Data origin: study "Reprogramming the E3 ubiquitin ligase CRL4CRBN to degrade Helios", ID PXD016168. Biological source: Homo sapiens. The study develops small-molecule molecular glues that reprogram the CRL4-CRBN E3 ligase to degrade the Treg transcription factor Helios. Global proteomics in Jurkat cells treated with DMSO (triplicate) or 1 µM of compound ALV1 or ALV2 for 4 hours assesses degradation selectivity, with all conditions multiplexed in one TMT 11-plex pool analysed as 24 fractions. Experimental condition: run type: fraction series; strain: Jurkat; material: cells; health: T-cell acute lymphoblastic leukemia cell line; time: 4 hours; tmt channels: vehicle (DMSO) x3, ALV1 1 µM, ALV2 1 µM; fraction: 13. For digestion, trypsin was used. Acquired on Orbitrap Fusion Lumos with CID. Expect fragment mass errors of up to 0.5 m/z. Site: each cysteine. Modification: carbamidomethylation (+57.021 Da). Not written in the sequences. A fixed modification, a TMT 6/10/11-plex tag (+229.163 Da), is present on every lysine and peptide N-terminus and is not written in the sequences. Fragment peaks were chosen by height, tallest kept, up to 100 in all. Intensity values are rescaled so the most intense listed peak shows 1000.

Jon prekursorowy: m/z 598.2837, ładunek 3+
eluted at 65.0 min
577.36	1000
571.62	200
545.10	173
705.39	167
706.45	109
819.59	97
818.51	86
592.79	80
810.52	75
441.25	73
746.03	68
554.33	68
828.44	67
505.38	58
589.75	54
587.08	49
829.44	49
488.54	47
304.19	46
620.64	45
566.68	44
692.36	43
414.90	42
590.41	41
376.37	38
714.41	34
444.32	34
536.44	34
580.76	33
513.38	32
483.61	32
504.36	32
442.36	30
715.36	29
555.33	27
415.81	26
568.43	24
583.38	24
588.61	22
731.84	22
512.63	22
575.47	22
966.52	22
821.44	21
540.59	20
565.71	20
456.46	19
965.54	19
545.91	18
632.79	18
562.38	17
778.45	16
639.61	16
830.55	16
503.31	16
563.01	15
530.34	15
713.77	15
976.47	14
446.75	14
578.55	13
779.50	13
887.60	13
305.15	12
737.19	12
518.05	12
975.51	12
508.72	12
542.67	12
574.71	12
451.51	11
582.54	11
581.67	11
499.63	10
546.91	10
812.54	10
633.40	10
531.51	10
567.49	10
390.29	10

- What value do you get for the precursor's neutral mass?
  The value is 1791.829 Da, the product of (m/z − 1.00728) and 3.

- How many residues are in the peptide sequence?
  12 amino acid residues.

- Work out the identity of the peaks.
  y2 304.19 | y3 441.25 | y4 554.33 | y5 714.41 | y6 828.44 | y6 2+ 414.90 | y8 2+ 545.10 | b3 590.41 | b4 705.39 | b5 818.51 | y3 13C 442.36 | y4 13C 555.33

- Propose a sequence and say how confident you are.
  * LCSDLM[+15.9949]NCLHER (0.99)

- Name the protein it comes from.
  Protein kinase C and casein kinase substrate in neurons protein 2 (PACSIN2, Q9UNF0), residues 37 to 48.

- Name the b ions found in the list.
  b3, b4 and b5.

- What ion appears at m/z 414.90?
  The annotation at m/z 414.90 is y6 2+, which stands for the last 6 residues (NCLHER), charge 2+.